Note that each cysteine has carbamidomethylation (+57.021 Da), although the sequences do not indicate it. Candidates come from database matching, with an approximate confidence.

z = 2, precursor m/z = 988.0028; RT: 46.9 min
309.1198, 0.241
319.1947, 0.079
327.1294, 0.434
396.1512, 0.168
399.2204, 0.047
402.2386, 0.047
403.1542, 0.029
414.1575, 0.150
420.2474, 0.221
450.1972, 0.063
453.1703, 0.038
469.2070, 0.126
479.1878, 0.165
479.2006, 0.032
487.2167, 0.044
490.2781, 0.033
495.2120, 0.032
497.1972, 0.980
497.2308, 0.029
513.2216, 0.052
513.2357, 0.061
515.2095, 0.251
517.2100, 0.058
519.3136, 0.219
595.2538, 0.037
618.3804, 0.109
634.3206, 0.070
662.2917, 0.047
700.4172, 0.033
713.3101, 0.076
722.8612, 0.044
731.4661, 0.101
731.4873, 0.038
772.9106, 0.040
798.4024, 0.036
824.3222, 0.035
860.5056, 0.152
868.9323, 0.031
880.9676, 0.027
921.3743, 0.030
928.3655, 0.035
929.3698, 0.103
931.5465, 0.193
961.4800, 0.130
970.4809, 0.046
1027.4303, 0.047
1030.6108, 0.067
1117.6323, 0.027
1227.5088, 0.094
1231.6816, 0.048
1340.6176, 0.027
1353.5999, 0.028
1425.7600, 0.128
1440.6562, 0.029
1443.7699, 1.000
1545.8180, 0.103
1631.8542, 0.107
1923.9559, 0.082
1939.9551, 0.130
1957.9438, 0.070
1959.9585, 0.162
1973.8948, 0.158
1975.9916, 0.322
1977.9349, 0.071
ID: QSQSTPDNSVAEIVVTATK
Estimated probability: 0.99
Elemental formula: C82H139N23O33
Calculated mass: 1973.9906 Da
Explained intensity: 46%
Cleavages seen: 13 of 18
From protein: TonB-dependent receptor (CCNA_01042, A0A0H3C705)
Residues the ladder does not order: Q1-Q3, P6-D7, A17-K19
Identified fragments:
mz,ion
319.1947,y3
327.1294,b3-NH3
402.2386,y4-H2O
414.1575,b4-NH3
420.2474,y4
515.2095,b5-NH3
519.3136,y5
618.3804,y6
731.4661,y7
772.9106,y15²⁺
860.5056,y8
928.3655,b9-NH3
931.5465,y9
1027.4303,b10-NH3
1030.6108,y10
1117.6323,y11
1227.5088,b12-NH3
1231.6816,y12
1425.7600,y14-H2O
1443.7699,y14
1631.8542,y16

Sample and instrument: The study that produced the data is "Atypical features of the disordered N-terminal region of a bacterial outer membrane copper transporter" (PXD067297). Sample origin: Caulobacter vibrioides NA1000. Caulobacter vibrioides strains with mutated or truncated PcoB (outer membrane copper transporter) and PcoA were compared by proteomics of periplasmic/outer membrane fractions. The study asks how the PcoB N-terminal domain affects PcoA and PcoB abundance and stability. Sample conditions: strain: NA1000; medium: PYE. Peptides were produced with trypsin as the protease. The instrument was timsTOF Pro.